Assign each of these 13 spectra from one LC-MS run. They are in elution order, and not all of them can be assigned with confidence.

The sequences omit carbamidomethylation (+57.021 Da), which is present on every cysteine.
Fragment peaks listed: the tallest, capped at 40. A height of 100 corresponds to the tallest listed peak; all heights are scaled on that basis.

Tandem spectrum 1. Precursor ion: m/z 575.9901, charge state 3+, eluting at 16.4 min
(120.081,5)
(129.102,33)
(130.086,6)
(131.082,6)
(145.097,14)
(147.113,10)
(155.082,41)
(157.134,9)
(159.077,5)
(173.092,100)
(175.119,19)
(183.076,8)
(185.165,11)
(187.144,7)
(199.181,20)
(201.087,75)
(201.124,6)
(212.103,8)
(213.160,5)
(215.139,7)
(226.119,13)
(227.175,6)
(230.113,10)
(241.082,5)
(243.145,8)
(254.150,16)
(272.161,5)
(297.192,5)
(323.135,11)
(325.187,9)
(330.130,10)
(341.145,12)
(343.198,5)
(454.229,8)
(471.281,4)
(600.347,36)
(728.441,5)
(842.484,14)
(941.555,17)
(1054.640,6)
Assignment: AEEAGTLIVNKPQSLR
Confidence: 99%
Fragment matches:
(120.081,5) <unknown>
(129.102,33) <unknown>
(130.086,6) <unknown>
(131.082,6) <int GT-CO>
(145.097,14) <unknown>
(147.113,10) <unknown>
(155.082,41) <unknown>
(157.134,9) <unknown>
(159.077,5) <int GT>
(173.092,100) <a2>
(175.119,19) <y1>
(183.076,8) <b2-H2O>
(185.165,11) <int IV-CO>
(187.144,7) <int TL-CO>
(199.181,20) <int LI-CO>
(201.087,75) <b2>
(201.124,6) <int SL>
(212.103,8) <int AGT-H2O>
(213.160,5) <int IV>
(215.139,7) <int TL>
(226.119,13) <int PQ>
(227.175,6) <int LI>
(230.113,10) <int AGT>
(241.082,5) <unknown>
(243.145,8) <y4-H2O²⁺>
(254.150,16) <int GTL-H2O>
(272.161,5) <int GTL>
(297.192,5) <unknown>
(323.135,11) <unknown>
(325.187,9) <unknown>
(330.130,10) <b3>
(341.145,12) <unknown>
(343.198,5) <int AGTL>
(454.229,8) <unknown>
(471.281,4) <y8²⁺>
(600.347,36) <y5>
(728.441,5) <y6>
(842.484,14) <y7>
(941.555,17) <y8>
(1054.640,6) <y9>

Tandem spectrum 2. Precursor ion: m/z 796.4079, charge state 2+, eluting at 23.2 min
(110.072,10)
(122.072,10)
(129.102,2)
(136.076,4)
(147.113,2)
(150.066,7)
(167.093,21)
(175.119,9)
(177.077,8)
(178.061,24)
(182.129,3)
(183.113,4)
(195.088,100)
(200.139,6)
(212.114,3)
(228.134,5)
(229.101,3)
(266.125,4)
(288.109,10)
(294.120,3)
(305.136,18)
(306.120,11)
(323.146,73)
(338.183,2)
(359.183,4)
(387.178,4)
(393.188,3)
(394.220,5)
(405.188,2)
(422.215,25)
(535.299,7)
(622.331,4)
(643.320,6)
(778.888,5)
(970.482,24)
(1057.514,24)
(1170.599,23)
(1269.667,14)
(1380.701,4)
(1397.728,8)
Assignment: GHQVLSPMVGTFYR
Confidence: 99%
Fragment matches:
(110.072,10) <Imm-H>
(122.072,10) <unknown>
(129.102,2) <unknown>
(136.076,4) <Imm-Y>
(147.113,2) <unknown>
(150.066,7) <unknown>
(167.093,21) <a2>
(175.119,9) <y1>
(177.077,8) <b2-H2O>
(178.061,24) <unknown>
(182.129,3) <unknown>
(183.113,4) <unknown>
(195.088,100) <b2>
(200.139,6) <int QV-CO>
(212.114,3) <unknown>
(228.134,5) <int QV>
(229.101,3) <int PM>
(266.125,4) <int HQ>
(288.109,10) <unknown>
(294.120,3) <unknown>
(305.136,18) <b3-H2O>
(306.120,11) <b3-NH3>
(323.146,73) <b3>
(338.183,2) <y2>
(359.183,4) <unknown>
(387.178,4) <unknown>
(393.188,3) <unknown>
(394.220,5) <a4>
(405.188,2) <b4-NH3>
(422.215,25) <b4>
(535.299,7) <b5>
(622.331,4) <b6>
(643.320,6) <y5>
(778.888,5) <unknown>
(970.482,24) <y8>
(1057.514,24) <y9>
(1170.599,23) <y10>
(1269.667,14) <y11>
(1380.701,4) <y12-NH3>
(1397.728,8) <y12>

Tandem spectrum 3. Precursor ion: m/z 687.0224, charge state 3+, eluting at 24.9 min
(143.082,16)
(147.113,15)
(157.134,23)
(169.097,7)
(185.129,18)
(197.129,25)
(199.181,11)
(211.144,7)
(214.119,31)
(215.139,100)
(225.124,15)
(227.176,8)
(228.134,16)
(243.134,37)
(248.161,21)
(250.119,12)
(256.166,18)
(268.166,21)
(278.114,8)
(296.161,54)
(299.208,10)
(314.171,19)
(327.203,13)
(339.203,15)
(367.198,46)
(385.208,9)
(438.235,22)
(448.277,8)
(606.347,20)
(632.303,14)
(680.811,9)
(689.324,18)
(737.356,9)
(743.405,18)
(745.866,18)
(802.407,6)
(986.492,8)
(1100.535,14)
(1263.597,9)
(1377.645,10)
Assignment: ELAAAILNYNNEHGTSLTK
Confidence: 99%
Fragment matches:
(143.082,16) <int AA>
(147.113,15) <y1>
(157.134,23) <int LA-CO>
(169.097,7) <unknown>
(185.129,18) <int LA>
(197.129,25) <unknown>
(199.181,11) <int IL-CO>
(211.144,7) <unknown>
(214.119,31) <int AAA>
(215.139,100) <a2>
(225.124,15) <b2-H2O>
(227.176,8) <int IL>
(228.134,16) <int LN>
(243.134,37) <b2>
(248.161,21) <y2>
(250.119,12) <int NY-CO>
(256.166,18) <int LAA>
(268.166,21) <unknown>
(278.114,8) <int NY>
(296.161,54) <b3-H2O>
(299.208,10) <unknown>
(314.171,19) <b3>
(327.203,13) <int LAAA>
(339.203,15) <unknown>
(367.198,46) <b4-H2O>
(385.208,9) <b4>
(438.235,22) <b5-H2O>
(448.277,8) <y4>
(606.347,20) <y6>
(632.303,14) <y11²⁺>
(680.811,9) <y12-NH3²⁺>
(689.324,18) <y12²⁺>
(737.356,9) <y13-NH3²⁺>
(743.405,18) <y7>
(745.866,18) <y13²⁺>
(802.407,6) <y14²⁺>
(986.492,8) <y9>
(1100.535,14) <y10>
(1263.597,9) <y11>
(1377.645,10) <y12>

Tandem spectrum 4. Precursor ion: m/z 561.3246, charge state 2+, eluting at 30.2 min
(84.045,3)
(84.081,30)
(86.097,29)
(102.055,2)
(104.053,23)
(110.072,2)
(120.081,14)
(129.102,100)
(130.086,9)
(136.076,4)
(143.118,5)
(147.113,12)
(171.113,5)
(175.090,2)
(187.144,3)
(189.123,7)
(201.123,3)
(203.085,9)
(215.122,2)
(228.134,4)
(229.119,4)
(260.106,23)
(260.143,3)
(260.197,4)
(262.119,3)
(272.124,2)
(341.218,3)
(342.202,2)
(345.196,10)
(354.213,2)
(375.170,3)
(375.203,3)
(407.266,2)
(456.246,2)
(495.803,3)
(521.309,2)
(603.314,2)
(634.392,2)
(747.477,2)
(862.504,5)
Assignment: MKDLLNFLK
Confidence: 99%
Fragment matches:
(84.045,3) <unknown>
(84.081,30) <Imm-K-NH3>
(86.097,29) <Imm-L/I>
(102.055,2) <unknown>
(104.053,23) <Imm-M>
(110.072,2) <unknown>
(120.081,14) <Imm-F>
(129.102,100) <y1-H2O>
(130.086,9) <y1-NH3>
(136.076,4) <unknown>
(143.118,5) <unknown>
(147.113,12) <y1>
(171.113,5) <unknown>
(175.090,2) <unknown>
(187.144,3) <unknown>
(189.123,7) <unknown>
(201.123,3) <unknown>
(203.085,9) <unknown>
(215.122,2) <unknown>
(228.134,4) <unknown>
(229.119,4) <unknown>
(260.106,23) <unknown>
(260.143,3) <b2>
(260.197,4) <y2>
(262.119,3) <unknown>
(272.124,2) <unknown>
(341.218,3) <int LLN>
(342.202,2) <int DLL>
(345.196,10) <unknown>
(354.213,2) <unknown>
(375.170,3) <b3>
(375.203,3) <int LNF>
(407.266,2) <y3>
(456.246,2) <int DLLN>
(495.803,3) <y8²⁺>
(521.309,2) <y4>
(603.314,2) <unknown>
(634.392,2) <y5>
(747.477,2) <y6>
(862.504,5) <y7>

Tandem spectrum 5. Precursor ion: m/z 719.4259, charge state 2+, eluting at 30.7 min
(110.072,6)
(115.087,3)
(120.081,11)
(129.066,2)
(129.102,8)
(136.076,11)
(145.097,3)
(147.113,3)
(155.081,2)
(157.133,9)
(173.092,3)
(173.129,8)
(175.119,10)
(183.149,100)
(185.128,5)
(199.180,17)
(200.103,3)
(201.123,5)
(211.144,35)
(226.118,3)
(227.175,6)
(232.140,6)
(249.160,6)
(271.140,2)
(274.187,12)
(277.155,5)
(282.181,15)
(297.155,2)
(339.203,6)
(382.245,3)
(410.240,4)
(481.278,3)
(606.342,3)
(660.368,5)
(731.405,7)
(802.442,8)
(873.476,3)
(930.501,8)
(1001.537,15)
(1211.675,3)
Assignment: LIPIAGAAASGIEVR
Confidence: 99%
Fragment matches:
(110.072,6) <unknown>
(115.087,3) <unknown>
(120.081,11) <unknown>
(129.066,2) <unknown>
(129.102,8) <unknown>
(136.076,11) <unknown>
(145.097,3) <unknown>
(147.113,3) <unknown>
(155.081,2) <unknown>
(157.133,9) <unknown>
(173.092,3) <unknown>
(173.129,8) <unknown>
(175.119,10) <y1>
(183.149,100) <unknown>
(185.128,5) <unknown>
(199.180,17) <a2>
(200.103,3) <int AGA>
(201.123,5) <unknown>
(211.144,35) <unknown>
(226.118,3) <unknown>
(227.175,6) <b2>
(232.140,6) <unknown>
(249.160,6) <unknown>
(271.140,2) <int AGAA>
(274.187,12) <y2>
(277.155,5) <unknown>
(282.181,15) <int PIA>
(297.155,2) <unknown>
(339.203,6) <int PIAG>
(382.245,3) <unknown>
(410.240,4) <int PIAGA>
(481.278,3) <int PIAGAA>
(606.342,3) <y13²⁺>
(660.368,5) <y6>
(731.405,7) <y7>
(802.442,8) <y8>
(873.476,3) <y9>
(930.501,8) <y10>
(1001.537,15) <y11>
(1211.675,3) <y13>

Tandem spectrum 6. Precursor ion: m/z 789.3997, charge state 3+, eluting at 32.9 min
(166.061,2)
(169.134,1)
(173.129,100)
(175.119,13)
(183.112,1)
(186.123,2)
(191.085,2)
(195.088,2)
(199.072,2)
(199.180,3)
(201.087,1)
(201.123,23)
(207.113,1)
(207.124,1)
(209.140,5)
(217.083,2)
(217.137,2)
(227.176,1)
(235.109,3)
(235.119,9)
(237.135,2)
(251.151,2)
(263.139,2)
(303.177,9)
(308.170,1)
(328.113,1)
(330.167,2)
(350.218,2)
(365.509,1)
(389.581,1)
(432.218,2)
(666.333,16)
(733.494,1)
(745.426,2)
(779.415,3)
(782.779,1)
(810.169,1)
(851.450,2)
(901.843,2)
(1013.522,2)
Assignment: SIESEMIHVEVVYALPHEQR
Confidence: 90%
Fragment matches:
(166.061,2) <unknown>
(169.134,1) <unknown>
(173.129,100) <a2>
(175.119,13) <y1>
(183.112,1) <b2-H2O>
(186.123,2) <unknown>
(191.085,2) <unknown>
(195.088,2) <unknown>
(199.072,2) <int ES-H2O>
(199.180,3) <unknown>
(201.087,1) <unknown>
(201.123,23) <b2>
(207.113,1) <int YA-CO>
(207.124,1) <int PH-CO>
(209.140,5) <int HV-CO>
(217.083,2) <int ES>
(217.137,2) <unknown>
(227.176,1) <unknown>
(235.109,3) <int YA>
(235.119,9) <int PH>
(237.135,2) <int HV>
(251.151,2) <int IH>
(263.139,2) <int VY>
(303.177,9) <y2>
(308.170,1) <unknown>
(328.113,1) <unknown>
(330.167,2) <b3>
(350.218,2) <int IHV>
(365.509,1) <unknown>
(389.581,1) <unknown>
(432.218,2) <y3>
(666.333,16) <y5>
(733.494,1) <unknown>
(745.426,2) <unknown>
(779.415,3) <y6>
(782.779,1) <unknown>
(810.169,1) <unknown>
(851.450,2) <unknown>
(901.843,2) <unknown>
(1013.522,2) <y8>

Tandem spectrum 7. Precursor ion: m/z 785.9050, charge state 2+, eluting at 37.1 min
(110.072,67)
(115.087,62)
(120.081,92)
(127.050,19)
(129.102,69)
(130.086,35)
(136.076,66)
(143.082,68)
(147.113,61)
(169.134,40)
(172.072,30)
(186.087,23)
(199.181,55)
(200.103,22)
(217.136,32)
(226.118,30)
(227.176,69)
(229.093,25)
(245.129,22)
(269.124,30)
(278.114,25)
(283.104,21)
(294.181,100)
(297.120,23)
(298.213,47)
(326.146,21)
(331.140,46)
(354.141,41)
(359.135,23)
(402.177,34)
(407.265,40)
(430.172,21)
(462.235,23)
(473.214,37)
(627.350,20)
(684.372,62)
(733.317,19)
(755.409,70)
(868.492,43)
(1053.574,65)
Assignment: AAGNGFGQLAGGYLFK
Confidence: 99%
Fragment matches:
(110.072,67) <unknown>
(115.087,62) <a2>
(120.081,92) <Imm-F>
(127.050,19) <unknown>
(129.102,69) <y1-H2O>
(130.086,35) <y1-NH3>
(136.076,66) <Imm-Y>
(143.082,68) <b2>
(147.113,61) <y1>
(169.134,40) <unknown>
(172.072,30) <int GN>
(186.087,23) <int GQ>
(199.181,55) <unknown>
(200.103,22) <b3>
(217.136,32) <unknown>
(226.118,30) <unknown>
(227.176,69) <unknown>
(229.093,25) <int GNG>
(245.129,22) <unknown>
(269.124,30) <unknown>
(278.114,25) <int GGY>
(283.104,21) <unknown>
(294.181,100) <y2>
(297.120,23) <b4-NH3>
(298.213,47) <unknown>
(326.146,21) <unknown>
(331.140,46) <unknown>
(354.141,41) <b5-NH3>
(359.135,23) <unknown>
(402.177,34) <unknown>
(407.265,40) <y3>
(430.172,21) <unknown>
(462.235,23) <unknown>
(473.214,37) <unknown>
(627.350,20) <y5>
(684.372,62) <y6>
(733.317,19) <unknown>
(755.409,70) <y7>
(868.492,43) <y8>
(1053.574,65) <y10>

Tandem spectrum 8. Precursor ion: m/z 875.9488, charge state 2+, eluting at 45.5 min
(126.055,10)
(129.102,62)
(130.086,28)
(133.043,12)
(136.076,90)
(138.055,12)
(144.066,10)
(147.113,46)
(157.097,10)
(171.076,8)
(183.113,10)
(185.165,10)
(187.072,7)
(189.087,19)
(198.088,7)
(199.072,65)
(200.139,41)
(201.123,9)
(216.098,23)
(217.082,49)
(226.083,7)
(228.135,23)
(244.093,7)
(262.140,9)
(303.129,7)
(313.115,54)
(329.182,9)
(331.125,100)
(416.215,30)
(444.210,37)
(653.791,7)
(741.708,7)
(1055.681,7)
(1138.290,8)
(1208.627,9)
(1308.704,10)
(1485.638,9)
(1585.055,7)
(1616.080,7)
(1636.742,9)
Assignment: DTNIVGAYSLQDLVDK
Confidence: 90%
Fragment matches:
(126.055,10) <unknown>
(129.102,62) <y1-H2O>
(130.086,28) <y1-NH3>
(133.043,12) <unknown>
(136.076,90) <Imm-Y>
(138.055,12) <unknown>
(144.066,10) <unknown>
(147.113,46) <y1>
(157.097,10) <int VG>
(171.076,8) <unknown>
(183.113,10) <int SL-H2O>
(185.165,10) <unknown>
(187.072,7) <unknown>
(189.087,19) <a2>
(198.088,7) <int TN-H2O>
(199.072,65) <b2-H2O>
(200.139,41) <int NI-CO>
(201.123,9) <int SL>
(216.098,23) <int TN>
(217.082,49) <b2>
(226.083,7) <unknown>
(228.135,23) <int NI>
(244.093,7) <int QD>
(262.140,9) <y2>
(303.129,7) <a3>
(313.115,54) <b3-H2O>
(329.182,9) <int TNI>
(331.125,100) <b3>
(416.215,30) <a4>
(444.210,37) <b4>
(653.791,7) <unknown>
(741.708,7) <unknown>
(1055.681,7) <unknown>
(1138.290,8) <unknown>
(1208.627,9) <y11>
(1308.704,10) <unknown>
(1485.638,9) <unknown>
(1585.055,7) <unknown>
(1616.080,7) <unknown>
(1636.742,9) <unknown>

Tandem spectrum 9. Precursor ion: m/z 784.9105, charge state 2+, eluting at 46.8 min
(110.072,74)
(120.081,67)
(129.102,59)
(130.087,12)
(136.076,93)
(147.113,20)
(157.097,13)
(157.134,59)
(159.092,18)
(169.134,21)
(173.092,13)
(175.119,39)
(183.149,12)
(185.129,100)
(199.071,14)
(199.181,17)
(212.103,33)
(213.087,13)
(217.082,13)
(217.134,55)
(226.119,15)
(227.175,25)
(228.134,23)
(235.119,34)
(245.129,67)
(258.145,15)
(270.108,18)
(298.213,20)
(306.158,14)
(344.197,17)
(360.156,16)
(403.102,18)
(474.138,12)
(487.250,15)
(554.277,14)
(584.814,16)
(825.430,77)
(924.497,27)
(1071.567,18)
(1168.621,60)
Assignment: IATDPFVGTLTFMR
Confidence: 99%
Fragment matches:
(110.072,74) <unknown>
(120.081,67) <Imm-F>
(129.102,59) <unknown>
(130.087,12) <unknown>
(136.076,93) <unknown>
(147.113,20) <unknown>
(157.097,13) <unknown>
(157.134,59) <a2>
(159.092,18) <unknown>
(169.134,21) <unknown>
(173.092,13) <unknown>
(175.119,39) <y1>
(183.149,12) <unknown>
(185.129,100) <b2>
(199.071,14) <unknown>
(199.181,17) <unknown>
(212.103,33) <unknown>
(213.087,13) <unknown>
(217.082,13) <unknown>
(217.134,55) <unknown>
(226.119,15) <unknown>
(227.175,25) <unknown>
(228.134,23) <unknown>
(235.119,34) <unknown>
(245.129,67) <unknown>
(258.145,15) <int VGT>
(270.108,18) <unknown>
(298.213,20) <unknown>
(306.158,14) <y2>
(344.197,17) <int PFV>
(360.156,16) <int DPF>
(403.102,18) <unknown>
(474.138,12) <unknown>
(487.250,15) <unknown>
(554.277,14) <y4>
(584.814,16) <y10²⁺>
(825.430,77) <y7>
(924.497,27) <y8>
(1071.567,18) <y9>
(1168.621,60) <y10>

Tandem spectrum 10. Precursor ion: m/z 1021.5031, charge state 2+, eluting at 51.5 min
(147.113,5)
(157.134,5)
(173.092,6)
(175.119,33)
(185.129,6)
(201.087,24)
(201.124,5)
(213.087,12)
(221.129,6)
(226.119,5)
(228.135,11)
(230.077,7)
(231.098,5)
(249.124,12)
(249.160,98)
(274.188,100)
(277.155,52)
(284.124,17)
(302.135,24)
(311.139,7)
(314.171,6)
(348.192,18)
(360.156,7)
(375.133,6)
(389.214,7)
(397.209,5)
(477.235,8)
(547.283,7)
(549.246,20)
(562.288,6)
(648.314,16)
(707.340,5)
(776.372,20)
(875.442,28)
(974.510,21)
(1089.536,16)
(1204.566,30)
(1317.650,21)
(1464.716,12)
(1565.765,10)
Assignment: YIAETFLDDVVQVCDVR
Confidence: 99%
Fragment matches:
(147.113,5) <unknown>
(157.134,5) <int IA-CO>
(173.092,6) <int AE-CO>
(175.119,33) <y1>
(185.129,6) <int IA>
(201.087,24) <int AE>
(201.124,5) <unknown>
(213.087,12) <int ET-H2O>
(221.129,6) <int TF-CO>
(226.119,5) <unknown>
(228.135,11) <int VQ>
(230.077,7) <unknown>
(231.098,5) <int ET>
(249.124,12) <int TF>
(249.160,98) <a2>
(274.188,100) <y2>
(277.155,52) <b2>
(284.124,17) <int AET-H2O>
(302.135,24) <int AET>
(311.139,7) <unknown>
(314.171,6) <int IAE>
(348.192,18) <b3>
(360.156,7) <unknown>
(375.133,6) <int VCD>
(389.214,7) <y3>
(397.209,5) <unknown>
(477.235,8) <b4>
(547.283,7) <unknown>
(549.246,20) <y4>
(562.288,6) <unknown>
(648.314,16) <y5>
(707.340,5) <b6-H2O>
(776.372,20) <y6>
(875.442,28) <y7>
(974.510,21) <y8>
(1089.536,16) <y9>
(1204.566,30) <y10>
(1317.650,21) <y11>
(1464.716,12) <y12>
(1565.765,10) <y13>

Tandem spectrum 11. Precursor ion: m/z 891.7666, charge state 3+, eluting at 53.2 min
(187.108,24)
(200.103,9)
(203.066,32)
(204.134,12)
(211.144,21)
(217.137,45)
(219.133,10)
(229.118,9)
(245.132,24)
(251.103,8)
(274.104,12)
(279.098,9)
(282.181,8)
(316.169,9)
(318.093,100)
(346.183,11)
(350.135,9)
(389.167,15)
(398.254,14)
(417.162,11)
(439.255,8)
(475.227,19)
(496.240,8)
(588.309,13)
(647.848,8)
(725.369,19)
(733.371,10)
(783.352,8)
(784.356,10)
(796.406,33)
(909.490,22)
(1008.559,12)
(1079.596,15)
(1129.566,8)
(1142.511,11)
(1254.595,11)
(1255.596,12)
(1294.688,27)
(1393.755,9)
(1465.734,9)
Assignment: SDDVSDALDYAQVSQAVIAHIENGR
Confidence: 99%
Fragment matches:
(187.108,24) <int VS>
(200.103,9) <int AQ>
(203.066,32) <b2>
(204.134,12) <unknown>
(211.144,21) <unknown>
(217.137,45) <unknown>
(219.133,10) <unknown>
(229.118,9) <int LD>
(245.132,24) <unknown>
(251.103,8) <int DY-CO>
(274.104,12) <int SDA>
(279.098,9) <int DY>
(282.181,8) <unknown>
(316.169,9) <unknown>
(318.093,100) <b3>
(346.183,11) <y3>
(350.135,9) <int DYA>
(389.167,15) <a4>
(398.254,14) <unknown>
(417.162,11) <b4>
(439.255,8) <unknown>
(475.227,19) <y4>
(496.240,8) <unknown>
(588.309,13) <y5>
(647.848,8) <y12²⁺>
(725.369,19) <y6>
(733.371,10) <unknown>
(783.352,8) <unknown>
(784.356,10) <unknown>
(796.406,33) <y7>
(909.490,22) <y8>
(1008.559,12) <y9>
(1079.596,15) <y10>
(1129.566,8) <unknown>
(1142.511,11) <unknown>
(1254.595,11) <unknown>
(1255.596,12) <unknown>
(1294.688,27) <y12>
(1393.755,9) <y13>
(1465.734,9) <unknown>

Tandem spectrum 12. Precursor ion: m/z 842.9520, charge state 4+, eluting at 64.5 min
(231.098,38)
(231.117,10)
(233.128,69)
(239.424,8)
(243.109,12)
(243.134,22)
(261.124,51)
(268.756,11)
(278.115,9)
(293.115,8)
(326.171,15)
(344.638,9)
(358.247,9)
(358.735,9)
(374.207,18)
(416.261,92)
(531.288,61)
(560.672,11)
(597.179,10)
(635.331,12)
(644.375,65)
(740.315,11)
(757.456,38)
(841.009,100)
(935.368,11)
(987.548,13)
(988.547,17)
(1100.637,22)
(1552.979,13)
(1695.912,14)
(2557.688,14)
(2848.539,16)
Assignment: ETHHFATLIGYGANAVNPYLVIETIIDLQR
Confidence: 60%
Fragment matches:
(231.098,38) <b2>
(231.117,10) <unknown>
(233.128,69) <int PY-CO>
(239.424,8) <unknown>
(243.109,12) <int GAN>
(243.134,22) <int IE>
(261.124,51) <int PY>
(268.756,11) <unknown>
(278.115,9) <int GYG>
(293.115,8) <unknown>
(326.171,15) <unknown>
(344.638,9) <unknown>
(358.247,9) <unknown>
(358.735,9) <unknown>
(374.207,18) <int PYL>
(416.261,92) <y3>
(531.288,61) <y4>
(560.672,11) <unknown>
(597.179,10) <unknown>
(635.331,12) <unknown>
(644.375,65) <y5>
(740.315,11) <unknown>
(757.456,38) <y6>
(841.009,100) <unknown>
(935.368,11) <unknown>
(987.548,13) <y8>
(988.547,17) <unknown>
(1100.637,22) <y9>
(1552.979,13) <unknown>
(1695.912,14) <unknown>
(2557.688,14) <unknown>
(2848.539,16) <unknown>

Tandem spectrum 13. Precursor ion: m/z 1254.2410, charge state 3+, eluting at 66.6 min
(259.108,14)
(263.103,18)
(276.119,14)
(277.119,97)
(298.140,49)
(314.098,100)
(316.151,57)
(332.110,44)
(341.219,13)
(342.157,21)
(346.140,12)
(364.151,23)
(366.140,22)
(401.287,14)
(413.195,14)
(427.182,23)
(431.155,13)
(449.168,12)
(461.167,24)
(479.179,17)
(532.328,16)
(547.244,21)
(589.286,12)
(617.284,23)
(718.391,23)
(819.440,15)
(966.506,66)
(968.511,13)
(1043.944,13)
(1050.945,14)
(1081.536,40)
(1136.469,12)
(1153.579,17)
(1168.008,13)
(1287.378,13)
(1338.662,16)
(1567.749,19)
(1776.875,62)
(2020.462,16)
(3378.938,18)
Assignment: IDSEFEGDFDAAAGFGFHAPINNWADFTGEMLLR
Confidence: 90%
Fragment matches:
(259.108,14) <unknown>
(263.103,18) <unknown>
(276.119,14) <unknown>
(277.119,97) <unknown>
(298.140,49) <b3-H2O>
(314.098,100) <int DSE-H2O>
(316.151,57) <b3>
(332.110,44) <int DSE>
(341.219,13) <unknown>
(342.157,21) <int GFH>
(346.140,12) <int SEF-H2O>
(364.151,23) <int SEF>
(366.140,22) <unknown>
(401.287,14) <y3>
(413.195,14) <int GFHA>
(427.182,23) <b4-H2O>
(431.155,13) <unknown>
(449.168,12) <int FEGD>
(461.167,24) <unknown>
(479.179,17) <int DSEF>
(532.328,16) <y4>
(547.244,21) <unknown>
(589.286,12) <unknown>
(617.284,23) <unknown>
(718.391,23) <y6>
(819.440,15) <y7>
(966.506,66) <y8>
(968.511,13) <unknown>
(1043.944,13) <unknown>
(1050.945,14) <unknown>
(1081.536,40) <y9>
(1136.469,12) <unknown>
(1153.579,17) <unknown>
(1168.008,13) <unknown>
(1287.378,13) <unknown>
(1338.662,16) <y11>
(1567.749,19) <unknown>
(1776.875,62) <y15>
(2020.462,16) <unknown>
(3378.938,18) <unknown>

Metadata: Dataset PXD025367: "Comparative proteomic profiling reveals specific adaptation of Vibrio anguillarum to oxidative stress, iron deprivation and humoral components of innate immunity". Derived from Vibrio anguillarum. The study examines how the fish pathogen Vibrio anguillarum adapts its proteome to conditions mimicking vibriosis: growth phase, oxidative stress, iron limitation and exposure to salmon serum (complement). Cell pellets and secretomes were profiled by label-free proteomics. Peptides were generated by digestion with trypsin. Data were collected with HCD fragmentation on Q Exactive.